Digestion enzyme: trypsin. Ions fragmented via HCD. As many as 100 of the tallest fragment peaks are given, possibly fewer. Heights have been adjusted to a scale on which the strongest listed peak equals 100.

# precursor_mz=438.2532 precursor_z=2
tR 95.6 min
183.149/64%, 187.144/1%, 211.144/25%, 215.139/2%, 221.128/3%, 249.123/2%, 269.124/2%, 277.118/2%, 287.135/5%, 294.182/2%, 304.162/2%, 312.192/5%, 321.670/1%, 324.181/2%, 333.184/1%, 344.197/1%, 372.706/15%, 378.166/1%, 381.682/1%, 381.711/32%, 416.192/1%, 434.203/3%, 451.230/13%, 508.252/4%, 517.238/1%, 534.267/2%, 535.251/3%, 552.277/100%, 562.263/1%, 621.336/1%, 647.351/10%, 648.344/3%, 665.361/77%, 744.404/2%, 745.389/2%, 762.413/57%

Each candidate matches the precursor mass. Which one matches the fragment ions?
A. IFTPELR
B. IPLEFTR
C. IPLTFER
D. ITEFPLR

C, sequence IPLTFER. Matched b and y fragment ions: 2 for A, 6 for B, 8 for C and 3 for D.

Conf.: high, 99%
Fragment ions: a2 183.149, int. LT-28 187.144, b2 211.144, int. LT 215.139, int. TF-28 221.128, int. TF 249.123, int. FE 277.118, y2-17 287.135, int. PLT-18 294.182, y2 304.162, int. PLT 312.192, y5-18(2+) 324.181, y5(2+) 333.184, y6-18(2+) 372.706, int. TFE 378.166, y6(2+) 381.711, y3-17 434.203, y3 451.230, y4-18 534.267, y4-17 535.251, y4 552.277, y5-18 647.351, y5 665.361, y6-18 744.404, y6-17 745.389, y6 762.413